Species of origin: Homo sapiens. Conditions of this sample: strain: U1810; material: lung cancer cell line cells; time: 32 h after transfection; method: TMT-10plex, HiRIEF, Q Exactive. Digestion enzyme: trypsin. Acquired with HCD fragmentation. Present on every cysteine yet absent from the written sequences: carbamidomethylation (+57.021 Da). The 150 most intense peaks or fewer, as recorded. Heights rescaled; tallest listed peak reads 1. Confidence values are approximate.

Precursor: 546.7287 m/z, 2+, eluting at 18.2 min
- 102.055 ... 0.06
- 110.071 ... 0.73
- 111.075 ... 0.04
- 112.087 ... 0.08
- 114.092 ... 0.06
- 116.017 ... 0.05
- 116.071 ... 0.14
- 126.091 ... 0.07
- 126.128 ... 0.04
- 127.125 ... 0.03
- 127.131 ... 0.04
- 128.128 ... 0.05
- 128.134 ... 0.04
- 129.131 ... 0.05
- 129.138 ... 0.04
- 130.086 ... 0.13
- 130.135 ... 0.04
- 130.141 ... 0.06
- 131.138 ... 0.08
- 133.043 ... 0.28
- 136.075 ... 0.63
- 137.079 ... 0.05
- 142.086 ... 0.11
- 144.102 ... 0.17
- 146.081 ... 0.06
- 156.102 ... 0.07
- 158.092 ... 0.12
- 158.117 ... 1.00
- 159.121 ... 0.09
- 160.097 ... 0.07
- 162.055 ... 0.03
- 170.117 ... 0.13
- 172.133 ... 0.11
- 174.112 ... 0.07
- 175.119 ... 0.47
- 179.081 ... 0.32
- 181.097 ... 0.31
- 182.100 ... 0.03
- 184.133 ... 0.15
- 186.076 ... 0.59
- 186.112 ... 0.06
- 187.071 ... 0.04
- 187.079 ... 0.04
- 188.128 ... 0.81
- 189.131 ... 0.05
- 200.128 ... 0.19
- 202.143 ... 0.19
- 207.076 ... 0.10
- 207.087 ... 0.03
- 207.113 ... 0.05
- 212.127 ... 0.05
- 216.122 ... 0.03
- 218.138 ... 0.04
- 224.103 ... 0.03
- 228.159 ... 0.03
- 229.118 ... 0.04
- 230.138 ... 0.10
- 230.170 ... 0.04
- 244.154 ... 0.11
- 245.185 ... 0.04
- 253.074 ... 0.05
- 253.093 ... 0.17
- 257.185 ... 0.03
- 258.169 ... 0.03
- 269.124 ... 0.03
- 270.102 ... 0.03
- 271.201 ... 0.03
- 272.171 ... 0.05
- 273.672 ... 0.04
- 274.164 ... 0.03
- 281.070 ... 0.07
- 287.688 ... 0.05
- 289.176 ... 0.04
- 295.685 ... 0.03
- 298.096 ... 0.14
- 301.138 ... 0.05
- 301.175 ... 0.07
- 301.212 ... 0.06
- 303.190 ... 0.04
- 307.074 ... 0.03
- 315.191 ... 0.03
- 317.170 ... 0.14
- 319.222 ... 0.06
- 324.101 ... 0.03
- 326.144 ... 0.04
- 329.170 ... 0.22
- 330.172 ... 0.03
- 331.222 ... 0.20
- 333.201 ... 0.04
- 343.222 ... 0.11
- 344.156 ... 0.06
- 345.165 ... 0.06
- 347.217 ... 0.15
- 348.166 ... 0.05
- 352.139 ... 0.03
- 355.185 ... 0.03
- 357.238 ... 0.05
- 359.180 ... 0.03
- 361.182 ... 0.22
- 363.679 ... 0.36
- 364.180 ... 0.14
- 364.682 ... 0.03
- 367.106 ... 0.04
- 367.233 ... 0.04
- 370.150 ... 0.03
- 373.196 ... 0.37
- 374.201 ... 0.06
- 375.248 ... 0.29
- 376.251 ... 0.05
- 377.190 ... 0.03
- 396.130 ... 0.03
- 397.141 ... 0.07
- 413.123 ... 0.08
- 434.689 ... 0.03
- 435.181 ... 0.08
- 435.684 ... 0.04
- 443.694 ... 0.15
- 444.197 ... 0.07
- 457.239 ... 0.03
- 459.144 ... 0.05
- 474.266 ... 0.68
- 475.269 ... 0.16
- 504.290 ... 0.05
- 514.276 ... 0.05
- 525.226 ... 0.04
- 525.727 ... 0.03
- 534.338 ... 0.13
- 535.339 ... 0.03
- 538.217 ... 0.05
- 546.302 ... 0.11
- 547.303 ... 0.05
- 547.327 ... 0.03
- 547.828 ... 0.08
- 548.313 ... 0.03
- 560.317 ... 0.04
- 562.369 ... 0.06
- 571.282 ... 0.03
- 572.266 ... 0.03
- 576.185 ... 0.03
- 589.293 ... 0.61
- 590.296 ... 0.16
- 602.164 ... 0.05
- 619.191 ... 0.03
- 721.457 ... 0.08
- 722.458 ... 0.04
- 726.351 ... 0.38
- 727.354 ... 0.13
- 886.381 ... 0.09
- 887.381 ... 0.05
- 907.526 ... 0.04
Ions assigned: y1 +R at 175.119 | y3 +GE at 361.182 | y4 +L at 474.266 | y5 +D at 589.293 | y6 +H at 726.351 | y6²⁺ at 363.679 | y7 +C at 886.381 | y7²⁺ at 443.694 | b1 +[Carbamyl]-Y at 207.076 | b2 +C at 367.106 | b4 +HD at 619.191 | y1-NH3 at 158.092 | y3-NH3 at 344.156 | y4-NH3 at 457.239 | y5-H2O at 571.282 | y5-NH3 at 572.266 | y7-H2O²⁺ at 434.689 | y7-NH3²⁺ at 435.181 | a1 at 179.081 | parent-NH3²⁺ at 538.217 | internal CHD at 413.123 | imm E at 102.055 | imm H at 110.071 | imm R-NH3 at 112.087 | imm C(cam) at 133.043 | imm Y at 136.075 | imm H+i at 111.075 | imm Y+i at 137.079 | y6²⁺+i at 364.180 | y6²⁺+2i at 364.682 | y7-NH3²⁺+i at 435.684 | y7²⁺+i at 444.197 | y4+i at 475.269 | y5+i at 590.296 | y6+i at 727.354 | y7+i at 887.381
ID: [Carbamyl]-YCHDLGER
Match probability: 0.99
Formula: C44H65N15O16S
Calculated monoisotopic mass: 1091.4454 Da
Error: -2.4 ppm
Species: Homo sapiens
Measured neutral mass: 1091.443 Da